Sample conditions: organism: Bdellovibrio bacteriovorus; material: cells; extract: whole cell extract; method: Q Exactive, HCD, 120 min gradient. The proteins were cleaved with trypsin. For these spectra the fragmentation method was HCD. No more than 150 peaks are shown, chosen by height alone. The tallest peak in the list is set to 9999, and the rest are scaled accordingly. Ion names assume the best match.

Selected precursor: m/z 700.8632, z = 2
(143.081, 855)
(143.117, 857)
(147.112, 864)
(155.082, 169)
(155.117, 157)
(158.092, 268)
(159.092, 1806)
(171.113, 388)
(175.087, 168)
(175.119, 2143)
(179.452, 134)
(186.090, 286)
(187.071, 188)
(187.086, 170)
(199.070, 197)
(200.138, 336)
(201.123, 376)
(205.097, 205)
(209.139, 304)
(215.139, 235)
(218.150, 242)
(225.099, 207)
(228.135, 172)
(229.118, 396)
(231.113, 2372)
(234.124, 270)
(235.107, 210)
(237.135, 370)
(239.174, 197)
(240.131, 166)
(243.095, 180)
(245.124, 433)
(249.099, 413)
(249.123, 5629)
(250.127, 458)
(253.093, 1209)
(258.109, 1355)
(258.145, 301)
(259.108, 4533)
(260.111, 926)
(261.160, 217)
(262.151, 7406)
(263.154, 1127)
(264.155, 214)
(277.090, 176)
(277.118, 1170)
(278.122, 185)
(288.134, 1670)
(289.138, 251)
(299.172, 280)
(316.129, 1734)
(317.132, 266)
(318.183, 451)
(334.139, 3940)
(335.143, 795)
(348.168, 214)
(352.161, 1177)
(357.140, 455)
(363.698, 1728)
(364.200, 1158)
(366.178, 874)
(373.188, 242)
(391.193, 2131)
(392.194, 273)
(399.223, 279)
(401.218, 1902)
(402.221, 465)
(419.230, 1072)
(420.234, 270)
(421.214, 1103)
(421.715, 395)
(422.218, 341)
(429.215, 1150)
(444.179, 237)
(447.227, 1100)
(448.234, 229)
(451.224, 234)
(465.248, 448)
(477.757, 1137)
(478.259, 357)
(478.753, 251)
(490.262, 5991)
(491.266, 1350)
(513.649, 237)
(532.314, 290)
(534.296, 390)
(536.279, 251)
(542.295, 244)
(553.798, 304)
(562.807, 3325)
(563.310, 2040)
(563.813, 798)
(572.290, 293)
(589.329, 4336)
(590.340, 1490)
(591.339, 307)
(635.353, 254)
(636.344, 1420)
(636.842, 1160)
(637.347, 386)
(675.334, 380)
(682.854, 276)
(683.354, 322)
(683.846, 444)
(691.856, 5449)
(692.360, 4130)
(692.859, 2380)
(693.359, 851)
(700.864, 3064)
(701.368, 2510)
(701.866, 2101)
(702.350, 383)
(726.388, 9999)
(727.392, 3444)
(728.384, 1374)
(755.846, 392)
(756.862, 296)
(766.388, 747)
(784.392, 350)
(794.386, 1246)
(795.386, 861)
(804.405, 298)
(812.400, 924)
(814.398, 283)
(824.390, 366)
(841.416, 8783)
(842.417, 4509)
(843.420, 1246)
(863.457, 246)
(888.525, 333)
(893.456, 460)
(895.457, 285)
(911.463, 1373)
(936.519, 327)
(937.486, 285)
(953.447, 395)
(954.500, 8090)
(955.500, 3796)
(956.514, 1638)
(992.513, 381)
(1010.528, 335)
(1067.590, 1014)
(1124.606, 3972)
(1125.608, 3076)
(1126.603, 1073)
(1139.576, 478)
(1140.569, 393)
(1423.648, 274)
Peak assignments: 175.12 y1; 262.15 y2; 391.19 y3; 490.26 y4; 589.33 y5; 726.39 y6; 363.70 y6^2; 841.42 y7; 421.21 y7^2; 954.50 y8; 477.76 y8^2; 1067.59 y9; 534.30 y9^2; 1124.61 y10; 562.81 y10^2; 636.34 y11^2; 277.12 b2; 334.14 b3; 447.23 b4; 675.33 b6; 812.40 b7; 911.46 b8; 1010.53 b9; 1139.58 b10; 158.09 y1-NH3; 245.12 y2-NH3; 373.19 y3-H2O; 824.39 y7-NH3; 937.49 y8-NH3; 553.80 y10-H2O^2; 259.11 b2-H2O; 316.13 b3-H2O; 429.22 b4-H2O; 542.30 b5-H2O; 794.39 b7-H2O; 893.46 b8-H2O; 992.51 b9-H2O; 249.12 a2; 419.23 a4; 691.86 p-H2O^2; 700.86 p^2; 143.12 GL-CO internal; 171.11 GL internal; 201.12 LD-CO internal; 205.10 FG internal; 209.14 HV-CO internal; 225.10 DH-CO internal; 229.12 LD internal; 237.14 HV internal; 253.09 DH internal; 318.18 FGL internal; 352.16 DHV internal; 366.18 LDH internal; 399.22 GLLD internal; 465.25 LDHV internal; 250.13 a2 iso1; 260.11 b2-H2O iso1; 263.15 y2 iso1; 264.16 y2 iso2; 278.12 b2 iso1; 317.13 b3-H2O iso1; 335.14 b3 iso1; 364.20 y6^2 iso1; 392.19 y3 iso1; 420.23 a4 iso1; 421.72 y7^2 iso1; 422.22 y7^2 iso2; 448.23 b4 iso1; 478.26 y8^2 iso1; 491.27 y4 iso1; 563.31 y10^2 iso1; 563.81 y10^2 iso2; 636.84 y11^2 iso1; 637.35 y11^2 iso2; 692.36 p-H2O^2 iso1; 692.86 p-H2O^2 iso2; 693.36 p-H2O^2 iso3; 701.37 p^2 iso1; 701.87 p^2 iso2; 727.39 y6 iso1; 795.39 b7-H2O iso1; 842.42 y7 iso1; 843.42 y7 iso2; 955.50 y8 iso1; 1125.61 y10 iso1; 1126.60 y10 iso2
Best candidate: EFGLLDHVVESR (confidence 0.70); EFGLIDHVVESR (confidence 0.25)
I/L variants: identical fragment masses.